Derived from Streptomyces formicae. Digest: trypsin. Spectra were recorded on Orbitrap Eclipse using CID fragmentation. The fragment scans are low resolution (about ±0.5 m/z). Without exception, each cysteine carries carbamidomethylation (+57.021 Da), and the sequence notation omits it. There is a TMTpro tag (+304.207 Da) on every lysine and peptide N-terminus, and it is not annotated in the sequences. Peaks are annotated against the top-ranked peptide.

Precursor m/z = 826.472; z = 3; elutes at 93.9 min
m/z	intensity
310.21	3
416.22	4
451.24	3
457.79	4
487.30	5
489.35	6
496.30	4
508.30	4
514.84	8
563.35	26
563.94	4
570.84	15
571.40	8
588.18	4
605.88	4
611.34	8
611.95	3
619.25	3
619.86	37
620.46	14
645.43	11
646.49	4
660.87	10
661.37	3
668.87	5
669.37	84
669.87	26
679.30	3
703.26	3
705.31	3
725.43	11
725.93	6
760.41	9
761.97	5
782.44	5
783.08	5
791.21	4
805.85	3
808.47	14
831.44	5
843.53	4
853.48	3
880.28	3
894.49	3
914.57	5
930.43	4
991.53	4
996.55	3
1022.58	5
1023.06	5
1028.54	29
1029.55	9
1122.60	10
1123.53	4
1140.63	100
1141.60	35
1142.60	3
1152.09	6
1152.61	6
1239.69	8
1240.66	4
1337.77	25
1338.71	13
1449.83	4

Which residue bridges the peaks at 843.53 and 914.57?
The gap equals 71.04 and corresponds to alanine (A), which has a residue mass of 71.04.

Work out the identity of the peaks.
416.22 y(3)+; 487.30 y(4)+; 489.35 b(2)+; 514.84 b(8)++; 563.35 b(9)++; 570.84 y(11)++; 611.34 y(12)-H2O++; 620.46 y(12)++; 645.43 y(6)+; 646.49 y(6)+ iso1; 660.87 b(11)-H2O++ or b(11)-NH3++; 669.37 b(11)++; 725.43 y(14)++; 760.41 y(7)+; 782.44 y(15)++; 831.44 y(8)+; 843.53 b(6)+; 914.57 b(7)+; 930.43 y(9)+; 1028.54 b(8)+; 1029.55 b(8)+ iso1; 1122.60 y(11)-H2O+; 1123.53 y(11)-H2O+ iso1; 1140.63 y(11)+; 1141.60 y(11)+ iso1; 1152.09 b(21)++; 1239.69 y(12)+; 1240.66 y(12)+ iso1; 1337.77 b(11)+; 1338.71 b(11)+ iso1; 1449.83 y(14)+

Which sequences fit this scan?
{"LAPAADANPLVPIVADGTAQLR": "99%"}

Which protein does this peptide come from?
Thiaminase-2/PQQC domain-containing protein (KY5_0441c, A0A291Q156), residues 16 to 37.